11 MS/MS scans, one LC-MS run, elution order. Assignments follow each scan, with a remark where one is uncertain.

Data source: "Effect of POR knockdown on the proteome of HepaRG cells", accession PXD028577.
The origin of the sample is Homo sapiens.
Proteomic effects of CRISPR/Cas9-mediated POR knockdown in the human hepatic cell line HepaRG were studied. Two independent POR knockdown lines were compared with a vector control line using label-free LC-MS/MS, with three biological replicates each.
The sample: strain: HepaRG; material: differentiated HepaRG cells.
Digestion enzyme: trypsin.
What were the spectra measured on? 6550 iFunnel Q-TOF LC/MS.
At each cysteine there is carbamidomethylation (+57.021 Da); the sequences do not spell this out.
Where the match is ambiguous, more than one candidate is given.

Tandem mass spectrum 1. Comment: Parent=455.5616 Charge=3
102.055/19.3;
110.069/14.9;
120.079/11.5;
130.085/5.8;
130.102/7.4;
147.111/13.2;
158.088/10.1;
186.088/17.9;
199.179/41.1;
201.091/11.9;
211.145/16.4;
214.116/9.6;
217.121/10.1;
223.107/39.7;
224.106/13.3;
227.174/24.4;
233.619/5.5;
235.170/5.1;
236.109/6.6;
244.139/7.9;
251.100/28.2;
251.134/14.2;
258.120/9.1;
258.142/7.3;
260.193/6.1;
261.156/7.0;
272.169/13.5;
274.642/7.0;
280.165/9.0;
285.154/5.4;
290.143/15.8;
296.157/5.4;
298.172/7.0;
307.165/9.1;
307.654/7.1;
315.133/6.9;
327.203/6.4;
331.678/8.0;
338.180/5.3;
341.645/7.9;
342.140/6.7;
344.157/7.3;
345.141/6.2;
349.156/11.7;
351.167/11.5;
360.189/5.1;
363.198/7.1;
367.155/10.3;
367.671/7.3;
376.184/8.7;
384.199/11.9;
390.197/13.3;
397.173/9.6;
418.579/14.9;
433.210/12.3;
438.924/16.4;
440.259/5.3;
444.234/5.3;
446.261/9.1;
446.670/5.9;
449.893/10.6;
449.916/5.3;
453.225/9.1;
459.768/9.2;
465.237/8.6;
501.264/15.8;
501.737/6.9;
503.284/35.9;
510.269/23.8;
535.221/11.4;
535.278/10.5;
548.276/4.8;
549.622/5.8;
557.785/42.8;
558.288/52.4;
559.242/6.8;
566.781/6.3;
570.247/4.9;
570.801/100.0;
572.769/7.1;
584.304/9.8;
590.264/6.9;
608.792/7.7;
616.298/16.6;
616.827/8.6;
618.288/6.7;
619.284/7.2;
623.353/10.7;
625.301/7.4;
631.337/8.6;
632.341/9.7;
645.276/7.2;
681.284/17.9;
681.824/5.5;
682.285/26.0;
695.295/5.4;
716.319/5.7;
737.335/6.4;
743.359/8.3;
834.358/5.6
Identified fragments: Imm-E 102.055, y1-NH3 130.085, y1 147.111, a2 223.107, b2 251.100, y2-NH3 258.142, y5-H2O++ 307.165, y5-NH3++ 307.654, y3 390.197, p-NH3+++ 449.893, y4 503.284, b5 548.276, y10++ 557.785, y10++ isotope 558.288, y5 631.337, b7-H2O 716.319
Candidate: SYPLSEGQLDQK
Probability correct: 0.99
Precursor error: +0.7 ppm
Bonds covered: 6 of 11
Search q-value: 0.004
Species: Homo sapiens

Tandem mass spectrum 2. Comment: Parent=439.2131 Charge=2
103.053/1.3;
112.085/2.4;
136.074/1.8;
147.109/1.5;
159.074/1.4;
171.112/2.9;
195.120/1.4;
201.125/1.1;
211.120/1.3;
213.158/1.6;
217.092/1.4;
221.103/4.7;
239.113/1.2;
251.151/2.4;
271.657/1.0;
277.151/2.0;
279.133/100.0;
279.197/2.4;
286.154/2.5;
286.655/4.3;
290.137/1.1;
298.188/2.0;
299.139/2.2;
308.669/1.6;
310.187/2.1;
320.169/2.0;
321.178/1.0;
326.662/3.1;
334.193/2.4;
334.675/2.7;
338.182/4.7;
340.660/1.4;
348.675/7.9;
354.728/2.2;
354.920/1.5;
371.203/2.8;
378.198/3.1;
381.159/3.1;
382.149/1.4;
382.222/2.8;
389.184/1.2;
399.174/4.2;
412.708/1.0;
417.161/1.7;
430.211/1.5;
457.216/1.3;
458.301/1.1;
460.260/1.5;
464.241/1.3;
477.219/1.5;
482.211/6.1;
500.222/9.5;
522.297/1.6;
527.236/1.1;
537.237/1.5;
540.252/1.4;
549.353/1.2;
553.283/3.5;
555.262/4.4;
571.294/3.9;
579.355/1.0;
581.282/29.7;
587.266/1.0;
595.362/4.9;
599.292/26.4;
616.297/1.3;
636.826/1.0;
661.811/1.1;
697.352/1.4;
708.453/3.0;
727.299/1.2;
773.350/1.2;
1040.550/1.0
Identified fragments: Imm-Y 136.074, internal HT-H2O 221.103, internal HT 239.113, y2 279.133, internal HTV-H2O 320.169, internal HTV 338.182, b6++ 348.675, y3 378.198, b3-H2O 381.159, b3-NH3 382.149, b3 399.174, p-H2O++ 430.211, b4-H2O 482.211, b4 500.222, a5 571.294, b5-H2O 581.282, b5 599.292, y5 616.297
Candidate: NFHTVPY
Probability correct: 0.95
Precursor error: -1.5 ppm
Bonds covered: 5 of 6
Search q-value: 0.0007
Species: Homo sapiens

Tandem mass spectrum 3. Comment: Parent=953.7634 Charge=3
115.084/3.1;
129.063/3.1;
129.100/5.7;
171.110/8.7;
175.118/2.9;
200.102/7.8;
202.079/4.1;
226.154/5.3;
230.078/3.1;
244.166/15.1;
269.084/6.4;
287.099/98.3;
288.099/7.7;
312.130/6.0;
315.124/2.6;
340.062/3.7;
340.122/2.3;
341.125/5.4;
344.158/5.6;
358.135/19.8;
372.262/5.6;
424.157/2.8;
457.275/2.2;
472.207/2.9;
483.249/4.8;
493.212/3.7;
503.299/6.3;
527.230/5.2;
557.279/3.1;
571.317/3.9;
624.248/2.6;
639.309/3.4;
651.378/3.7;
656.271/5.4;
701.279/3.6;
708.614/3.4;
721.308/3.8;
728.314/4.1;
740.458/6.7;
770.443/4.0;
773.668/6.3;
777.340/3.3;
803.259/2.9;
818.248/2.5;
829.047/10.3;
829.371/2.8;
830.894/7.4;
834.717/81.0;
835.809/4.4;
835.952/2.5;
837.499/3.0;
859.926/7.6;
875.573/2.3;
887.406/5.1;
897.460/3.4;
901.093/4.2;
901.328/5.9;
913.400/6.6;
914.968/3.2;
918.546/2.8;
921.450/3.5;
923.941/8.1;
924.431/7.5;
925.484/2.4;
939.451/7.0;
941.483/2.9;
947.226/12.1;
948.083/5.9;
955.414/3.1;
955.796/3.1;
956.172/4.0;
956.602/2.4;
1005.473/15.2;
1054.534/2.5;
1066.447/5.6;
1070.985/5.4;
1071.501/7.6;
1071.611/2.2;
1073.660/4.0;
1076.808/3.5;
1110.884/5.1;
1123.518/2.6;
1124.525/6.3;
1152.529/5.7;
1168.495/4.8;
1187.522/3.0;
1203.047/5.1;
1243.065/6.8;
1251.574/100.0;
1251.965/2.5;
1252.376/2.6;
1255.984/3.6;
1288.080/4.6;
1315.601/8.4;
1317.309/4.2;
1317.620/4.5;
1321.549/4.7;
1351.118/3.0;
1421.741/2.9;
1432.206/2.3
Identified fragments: internal AGA 200.102, a2 202.079, y2-H2O 226.154, b2 230.078, y2 244.166, b3-H2O 269.084, b3 287.099, b4-H2O 340.122, b4 358.135, y3 372.262, internal PTYM 493.212, y4 503.299, internal PTYMY 656.271, b7-H2O 701.279, y8-H2O 921.450, y15++ 923.941, y8 939.451, p-NH3+++ 948.083, y16++ 1005.473, y17++ 1070.985, y18++ 1152.529, y19++ 1203.047, y20-NH3++ 1243.065, y20++ 1251.574, y22++ 1315.601, y23++ 1351.118
Candidate: (carb)-DAGAPTYMYEFQYRPSFSSDMKPK
Probability correct: 0.85
Precursor error: +0.1 ppm
Bonds covered: 13 of 23
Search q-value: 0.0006
Species: Homo sapiens

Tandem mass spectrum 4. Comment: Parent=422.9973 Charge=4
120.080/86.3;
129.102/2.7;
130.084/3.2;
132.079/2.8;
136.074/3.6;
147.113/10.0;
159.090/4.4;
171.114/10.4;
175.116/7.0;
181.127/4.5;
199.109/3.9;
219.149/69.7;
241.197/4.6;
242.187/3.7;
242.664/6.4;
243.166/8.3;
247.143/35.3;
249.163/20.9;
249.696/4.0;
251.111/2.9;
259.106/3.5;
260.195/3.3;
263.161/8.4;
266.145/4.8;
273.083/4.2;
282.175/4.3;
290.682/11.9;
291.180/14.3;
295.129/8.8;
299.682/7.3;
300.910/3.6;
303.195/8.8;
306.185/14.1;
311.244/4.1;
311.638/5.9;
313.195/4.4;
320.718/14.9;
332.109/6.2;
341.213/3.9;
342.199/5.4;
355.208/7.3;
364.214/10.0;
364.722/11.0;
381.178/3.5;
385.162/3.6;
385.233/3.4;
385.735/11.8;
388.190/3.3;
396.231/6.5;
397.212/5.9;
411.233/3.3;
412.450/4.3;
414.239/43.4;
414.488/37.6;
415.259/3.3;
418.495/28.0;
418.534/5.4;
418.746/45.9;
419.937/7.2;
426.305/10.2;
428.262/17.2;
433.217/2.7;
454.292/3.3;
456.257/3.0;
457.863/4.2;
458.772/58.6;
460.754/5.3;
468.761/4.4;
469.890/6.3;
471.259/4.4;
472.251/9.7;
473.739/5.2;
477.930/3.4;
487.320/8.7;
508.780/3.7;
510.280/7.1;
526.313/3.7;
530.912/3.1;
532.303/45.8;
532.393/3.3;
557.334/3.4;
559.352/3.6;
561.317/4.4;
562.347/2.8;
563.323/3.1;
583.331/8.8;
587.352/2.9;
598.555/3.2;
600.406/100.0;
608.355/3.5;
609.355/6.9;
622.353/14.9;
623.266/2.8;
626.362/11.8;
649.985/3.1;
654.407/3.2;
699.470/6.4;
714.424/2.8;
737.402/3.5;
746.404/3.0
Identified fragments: Imm-F 120.080, Imm-W 159.090, y1 175.116, b2 242.187, y4++ 242.664, b4++ 263.161, y7+++ 306.185, y5++ 320.718, y8+++ 355.208, y6++ 385.233, b3-NH3 411.233, p-H2O++++ 418.495, p-NH3++++ 418.746, b3 428.262, internal FER 433.217, y7++ 458.772, b7++ 460.754, y8++ 532.303, b5-H2O 608.355, y10-H2O++ 622.353, b5 626.362
Candidate: KLWPTFFERPLVR
Probability correct: 0.99
Precursor error: +2.3 ppm
Bonds covered: 9 of 12
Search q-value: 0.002
Species: Homo sapiens

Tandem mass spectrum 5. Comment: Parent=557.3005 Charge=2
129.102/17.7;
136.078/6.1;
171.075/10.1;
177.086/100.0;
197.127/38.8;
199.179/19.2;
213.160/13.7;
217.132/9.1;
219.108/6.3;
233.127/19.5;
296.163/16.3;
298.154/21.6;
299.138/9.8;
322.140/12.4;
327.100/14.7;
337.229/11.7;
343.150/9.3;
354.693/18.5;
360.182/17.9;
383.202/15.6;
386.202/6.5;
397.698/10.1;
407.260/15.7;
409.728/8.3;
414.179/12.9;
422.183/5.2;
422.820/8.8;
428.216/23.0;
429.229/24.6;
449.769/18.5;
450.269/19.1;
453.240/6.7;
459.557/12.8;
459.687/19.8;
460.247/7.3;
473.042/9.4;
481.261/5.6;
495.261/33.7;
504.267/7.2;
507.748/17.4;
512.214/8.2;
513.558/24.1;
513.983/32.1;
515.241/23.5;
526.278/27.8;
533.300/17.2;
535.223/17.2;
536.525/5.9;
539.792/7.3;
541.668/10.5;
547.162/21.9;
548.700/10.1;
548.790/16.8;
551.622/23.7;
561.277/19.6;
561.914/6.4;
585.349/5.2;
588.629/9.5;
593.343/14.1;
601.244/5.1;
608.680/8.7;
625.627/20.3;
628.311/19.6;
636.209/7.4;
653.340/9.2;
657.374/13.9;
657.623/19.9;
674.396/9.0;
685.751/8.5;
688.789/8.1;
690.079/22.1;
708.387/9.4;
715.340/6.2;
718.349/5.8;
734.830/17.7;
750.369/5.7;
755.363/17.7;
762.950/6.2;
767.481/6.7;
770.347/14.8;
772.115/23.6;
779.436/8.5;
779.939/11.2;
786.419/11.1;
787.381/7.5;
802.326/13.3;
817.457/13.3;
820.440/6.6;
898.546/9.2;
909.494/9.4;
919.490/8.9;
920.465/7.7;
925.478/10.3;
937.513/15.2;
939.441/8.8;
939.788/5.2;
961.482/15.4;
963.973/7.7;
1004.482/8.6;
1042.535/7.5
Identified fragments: y2 177.086, b2 197.127, b4 407.260, y5 422.183, p-NH3++ 548.790, b5 593.343, b6-H2O 674.396, b7 779.436, b9-H2O 919.490, b9 937.513
Candidate: VPIPWVSGTSA
Probability correct: 0.99
Precursor error: -0.1 ppm
Bonds covered: 6 of 10
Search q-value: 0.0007
Species: Homo sapiens

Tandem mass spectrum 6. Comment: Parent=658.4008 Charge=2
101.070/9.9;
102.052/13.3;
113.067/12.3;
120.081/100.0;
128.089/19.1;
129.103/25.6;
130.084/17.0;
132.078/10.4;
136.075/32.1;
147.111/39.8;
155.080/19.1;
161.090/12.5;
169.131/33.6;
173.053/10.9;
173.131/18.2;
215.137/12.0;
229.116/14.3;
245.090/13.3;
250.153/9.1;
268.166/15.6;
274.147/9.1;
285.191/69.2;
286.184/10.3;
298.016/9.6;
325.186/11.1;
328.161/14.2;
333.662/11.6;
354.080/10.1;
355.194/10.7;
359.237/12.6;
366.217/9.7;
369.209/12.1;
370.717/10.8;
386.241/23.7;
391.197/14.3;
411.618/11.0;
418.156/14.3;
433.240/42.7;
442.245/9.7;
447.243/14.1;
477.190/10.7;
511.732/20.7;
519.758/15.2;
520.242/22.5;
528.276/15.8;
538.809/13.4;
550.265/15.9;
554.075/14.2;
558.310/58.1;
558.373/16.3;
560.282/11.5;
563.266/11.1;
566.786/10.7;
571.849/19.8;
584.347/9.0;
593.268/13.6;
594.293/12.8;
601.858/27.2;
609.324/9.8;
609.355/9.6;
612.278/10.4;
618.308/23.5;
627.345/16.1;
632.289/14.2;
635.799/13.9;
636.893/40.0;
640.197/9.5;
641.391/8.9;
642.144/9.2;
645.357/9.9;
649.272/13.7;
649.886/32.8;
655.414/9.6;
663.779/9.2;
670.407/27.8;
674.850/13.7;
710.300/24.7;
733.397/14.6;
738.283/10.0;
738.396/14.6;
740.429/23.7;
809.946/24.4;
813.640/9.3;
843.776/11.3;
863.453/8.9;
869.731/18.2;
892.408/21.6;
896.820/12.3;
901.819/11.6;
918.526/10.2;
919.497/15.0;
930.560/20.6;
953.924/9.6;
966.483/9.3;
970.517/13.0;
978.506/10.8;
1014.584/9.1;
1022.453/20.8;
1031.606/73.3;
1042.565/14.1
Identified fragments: no assignments
Candidate: no confident match

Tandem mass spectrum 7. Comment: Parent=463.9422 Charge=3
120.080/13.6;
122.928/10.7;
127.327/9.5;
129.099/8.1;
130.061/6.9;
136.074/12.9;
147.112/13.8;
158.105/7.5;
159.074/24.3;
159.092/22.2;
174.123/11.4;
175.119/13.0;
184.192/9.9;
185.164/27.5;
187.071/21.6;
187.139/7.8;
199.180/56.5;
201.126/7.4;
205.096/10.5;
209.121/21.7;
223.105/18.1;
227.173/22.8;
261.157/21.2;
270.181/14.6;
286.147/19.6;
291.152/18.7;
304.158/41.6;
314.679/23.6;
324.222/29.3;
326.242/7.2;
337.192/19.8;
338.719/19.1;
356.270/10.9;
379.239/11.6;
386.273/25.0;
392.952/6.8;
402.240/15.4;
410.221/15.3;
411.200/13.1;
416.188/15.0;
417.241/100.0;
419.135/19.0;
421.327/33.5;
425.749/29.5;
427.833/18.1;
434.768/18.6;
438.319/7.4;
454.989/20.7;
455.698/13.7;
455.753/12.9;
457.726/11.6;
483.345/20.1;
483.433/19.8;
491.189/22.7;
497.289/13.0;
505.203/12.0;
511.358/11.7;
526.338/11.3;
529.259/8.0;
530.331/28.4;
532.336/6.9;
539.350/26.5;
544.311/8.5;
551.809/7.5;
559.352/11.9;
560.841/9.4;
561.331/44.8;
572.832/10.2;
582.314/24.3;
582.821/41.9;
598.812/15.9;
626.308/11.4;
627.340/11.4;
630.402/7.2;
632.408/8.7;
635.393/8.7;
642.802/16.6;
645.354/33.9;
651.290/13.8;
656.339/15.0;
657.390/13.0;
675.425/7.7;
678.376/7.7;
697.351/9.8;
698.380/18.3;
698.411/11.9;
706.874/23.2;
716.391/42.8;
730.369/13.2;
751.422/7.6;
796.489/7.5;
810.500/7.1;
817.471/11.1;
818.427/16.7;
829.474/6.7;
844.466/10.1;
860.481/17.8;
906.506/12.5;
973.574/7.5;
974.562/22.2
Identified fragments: Imm-Y 136.074, y1 175.119, a2 199.180, b2 227.173, y2-H2O 286.147, y2 304.158, y3 417.241, y4 530.331, b4-NH3 544.311, b4 561.331, y9++ 582.314, y5-H2O 627.340, y5 645.354, b5-NH3 657.390, y6-H2O 698.380, y6 716.391, y7 829.474, b7 860.481, b8 973.574
Candidate: LLYK(carb)LADLIER
Probability correct: 0.70
Close rivals: (carb)-LLYKLADLIER, 0.20
Too few site-determining ions to place the modification firmly.
Species: Homo sapiens

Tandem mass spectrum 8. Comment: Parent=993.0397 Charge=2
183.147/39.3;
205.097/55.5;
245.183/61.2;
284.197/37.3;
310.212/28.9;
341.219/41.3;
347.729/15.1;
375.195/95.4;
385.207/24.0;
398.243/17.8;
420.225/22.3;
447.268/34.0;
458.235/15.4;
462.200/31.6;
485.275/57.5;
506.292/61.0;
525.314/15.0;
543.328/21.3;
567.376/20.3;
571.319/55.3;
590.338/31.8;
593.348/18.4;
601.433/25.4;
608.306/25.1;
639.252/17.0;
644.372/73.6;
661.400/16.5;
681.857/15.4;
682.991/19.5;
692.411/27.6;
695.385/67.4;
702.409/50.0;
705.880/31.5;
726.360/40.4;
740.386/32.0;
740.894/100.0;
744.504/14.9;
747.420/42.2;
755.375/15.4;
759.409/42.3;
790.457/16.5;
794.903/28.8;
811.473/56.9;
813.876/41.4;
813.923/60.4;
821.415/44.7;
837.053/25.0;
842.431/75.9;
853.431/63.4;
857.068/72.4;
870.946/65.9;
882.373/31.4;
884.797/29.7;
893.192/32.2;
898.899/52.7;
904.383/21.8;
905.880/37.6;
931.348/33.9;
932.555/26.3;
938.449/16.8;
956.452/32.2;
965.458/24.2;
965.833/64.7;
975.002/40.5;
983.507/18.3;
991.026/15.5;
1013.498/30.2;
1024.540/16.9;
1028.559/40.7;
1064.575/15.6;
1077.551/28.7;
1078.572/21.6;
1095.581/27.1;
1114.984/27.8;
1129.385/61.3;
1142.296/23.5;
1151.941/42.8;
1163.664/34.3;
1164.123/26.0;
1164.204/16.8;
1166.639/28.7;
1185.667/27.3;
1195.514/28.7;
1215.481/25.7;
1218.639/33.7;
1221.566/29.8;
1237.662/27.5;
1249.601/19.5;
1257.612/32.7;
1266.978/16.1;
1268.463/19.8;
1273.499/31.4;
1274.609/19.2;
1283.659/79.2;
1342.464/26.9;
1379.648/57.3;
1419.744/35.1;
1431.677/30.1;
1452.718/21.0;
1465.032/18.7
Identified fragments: y2 245.183, y3-H2O 284.197, b3 310.212, y4-H2O 341.219, y5 506.292, b5 593.348, b6 692.411, y7 702.409, b10 1024.540, b11 1095.581, b13 1283.659
Candidate: VPIPWVSGTSASTPVFGGIL
Probability correct: 0.90
Precursor error: -1.1 ppm
Bonds covered: 8 of 19
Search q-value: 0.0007
Species: Homo sapiens

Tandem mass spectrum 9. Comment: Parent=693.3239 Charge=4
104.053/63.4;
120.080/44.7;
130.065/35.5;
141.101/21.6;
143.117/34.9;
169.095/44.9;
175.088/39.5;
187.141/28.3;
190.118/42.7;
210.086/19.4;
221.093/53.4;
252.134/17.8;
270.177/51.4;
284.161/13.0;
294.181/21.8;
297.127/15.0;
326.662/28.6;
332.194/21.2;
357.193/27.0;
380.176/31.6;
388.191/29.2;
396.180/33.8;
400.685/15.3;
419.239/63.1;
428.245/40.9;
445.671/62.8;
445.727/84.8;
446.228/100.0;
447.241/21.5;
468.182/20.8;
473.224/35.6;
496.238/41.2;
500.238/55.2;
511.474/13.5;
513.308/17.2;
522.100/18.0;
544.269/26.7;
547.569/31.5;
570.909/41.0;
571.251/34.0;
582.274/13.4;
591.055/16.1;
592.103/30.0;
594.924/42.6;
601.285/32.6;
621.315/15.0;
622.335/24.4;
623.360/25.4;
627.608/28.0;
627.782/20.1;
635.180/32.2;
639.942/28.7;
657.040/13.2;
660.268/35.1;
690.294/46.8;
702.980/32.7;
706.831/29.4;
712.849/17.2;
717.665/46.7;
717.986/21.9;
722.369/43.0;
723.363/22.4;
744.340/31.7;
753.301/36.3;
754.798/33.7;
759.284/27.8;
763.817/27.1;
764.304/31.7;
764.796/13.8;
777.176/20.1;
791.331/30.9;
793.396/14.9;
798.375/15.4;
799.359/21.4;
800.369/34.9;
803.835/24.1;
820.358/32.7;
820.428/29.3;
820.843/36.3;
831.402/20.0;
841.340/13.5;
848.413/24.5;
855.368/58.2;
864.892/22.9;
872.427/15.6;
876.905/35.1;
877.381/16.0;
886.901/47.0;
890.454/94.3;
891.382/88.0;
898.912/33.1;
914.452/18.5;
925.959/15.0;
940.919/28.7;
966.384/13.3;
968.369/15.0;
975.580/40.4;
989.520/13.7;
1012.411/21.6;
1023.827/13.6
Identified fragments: Imm-M 104.053, Imm-F 120.080, b6++ 326.662, internal LAF 332.194, y3 419.239, y8++ 445.727, b4 468.182, y5 621.315, y6 722.369, b13-H2O++ 754.798, b13++ 763.817, y7 793.396, b7 799.359, b14++ 820.358, y8-H2O 872.427, y8 890.454, b16++ 891.382, b17++ 940.919, y9 989.520
Candidate: HSQDLAFLSM(ox)LNDIAAVPATAMPFR with a calcium ion in place of two protons (+37.947 Da); the site is not settled
Probability correct: 0.40

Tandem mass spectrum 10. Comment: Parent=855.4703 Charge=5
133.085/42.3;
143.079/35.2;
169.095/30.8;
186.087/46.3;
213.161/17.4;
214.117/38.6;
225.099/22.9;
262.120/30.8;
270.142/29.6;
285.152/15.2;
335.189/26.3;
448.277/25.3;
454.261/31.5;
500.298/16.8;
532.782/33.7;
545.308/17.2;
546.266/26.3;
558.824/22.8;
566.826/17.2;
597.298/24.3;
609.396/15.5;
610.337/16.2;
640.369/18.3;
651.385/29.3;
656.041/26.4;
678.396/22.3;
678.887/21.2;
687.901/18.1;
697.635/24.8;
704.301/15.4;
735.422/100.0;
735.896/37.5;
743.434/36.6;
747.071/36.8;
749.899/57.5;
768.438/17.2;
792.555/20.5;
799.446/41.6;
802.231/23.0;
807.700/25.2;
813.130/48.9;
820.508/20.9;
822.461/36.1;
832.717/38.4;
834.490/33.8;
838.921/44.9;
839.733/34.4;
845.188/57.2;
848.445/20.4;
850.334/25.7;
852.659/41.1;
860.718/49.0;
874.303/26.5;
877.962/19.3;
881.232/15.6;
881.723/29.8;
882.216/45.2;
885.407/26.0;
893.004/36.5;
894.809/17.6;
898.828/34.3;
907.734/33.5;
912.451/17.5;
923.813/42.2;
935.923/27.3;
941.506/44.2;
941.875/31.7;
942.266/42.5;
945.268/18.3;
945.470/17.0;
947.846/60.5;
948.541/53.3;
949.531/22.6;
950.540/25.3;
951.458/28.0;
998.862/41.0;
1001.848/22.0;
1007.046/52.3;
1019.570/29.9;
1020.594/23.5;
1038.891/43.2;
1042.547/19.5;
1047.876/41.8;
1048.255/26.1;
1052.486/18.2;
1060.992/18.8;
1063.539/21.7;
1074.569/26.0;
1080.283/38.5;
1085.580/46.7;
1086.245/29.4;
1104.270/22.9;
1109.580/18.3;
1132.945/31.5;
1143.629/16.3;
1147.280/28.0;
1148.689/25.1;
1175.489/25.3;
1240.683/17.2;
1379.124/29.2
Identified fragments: no assignments
Candidate: no confident match

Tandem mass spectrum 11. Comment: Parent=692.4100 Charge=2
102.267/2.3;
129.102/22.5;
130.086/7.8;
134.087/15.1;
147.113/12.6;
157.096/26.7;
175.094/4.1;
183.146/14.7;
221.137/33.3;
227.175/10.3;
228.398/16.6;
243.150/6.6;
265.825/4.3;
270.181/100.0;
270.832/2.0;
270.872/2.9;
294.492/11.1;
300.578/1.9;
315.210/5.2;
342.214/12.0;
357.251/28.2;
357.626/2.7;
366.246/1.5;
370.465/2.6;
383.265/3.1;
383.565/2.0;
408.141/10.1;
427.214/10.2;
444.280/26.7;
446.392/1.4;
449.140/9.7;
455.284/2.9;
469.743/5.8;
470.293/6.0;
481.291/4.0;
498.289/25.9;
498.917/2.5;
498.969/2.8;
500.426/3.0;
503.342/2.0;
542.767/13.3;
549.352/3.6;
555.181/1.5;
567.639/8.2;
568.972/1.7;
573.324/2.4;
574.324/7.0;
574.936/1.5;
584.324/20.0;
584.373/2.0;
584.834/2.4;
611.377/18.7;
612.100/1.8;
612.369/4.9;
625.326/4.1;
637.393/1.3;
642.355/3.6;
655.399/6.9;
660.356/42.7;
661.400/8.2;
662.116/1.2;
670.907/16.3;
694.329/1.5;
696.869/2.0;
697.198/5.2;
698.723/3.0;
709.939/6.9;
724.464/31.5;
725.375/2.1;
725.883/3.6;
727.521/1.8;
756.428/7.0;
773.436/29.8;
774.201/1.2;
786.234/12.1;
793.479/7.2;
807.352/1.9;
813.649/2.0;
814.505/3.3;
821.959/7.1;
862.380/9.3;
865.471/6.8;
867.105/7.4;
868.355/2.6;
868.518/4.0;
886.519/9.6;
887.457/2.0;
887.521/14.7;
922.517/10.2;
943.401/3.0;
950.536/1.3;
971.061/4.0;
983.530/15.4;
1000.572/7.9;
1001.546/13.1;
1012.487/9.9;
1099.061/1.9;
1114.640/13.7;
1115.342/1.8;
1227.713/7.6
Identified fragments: a1 129.102, y1-NH3 130.086, y1 147.113, b1 157.096, internal IL 227.175, b2 270.181, y3 357.251, b3 383.265, y4 444.280, internal ILDL 455.284, a4 470.293, b4 498.289, y5 573.324, b5 611.377, y6-H2O 642.355, y6 660.356, b6 724.464, y7-NH3 756.428, y7 773.436, b7-H2O 793.479, y8-H2O 868.518, y8 886.519, b8-H2O 922.517, y9-H2O 983.530, y9 1001.546, y10 1114.640, y11 1227.713
Candidate: (carb)-IILDLISESPIK
Probability correct: 0.90
Precursor error: +2.4 ppm
Bonds covered: 10 of 11
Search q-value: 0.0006
Species: Homo sapiens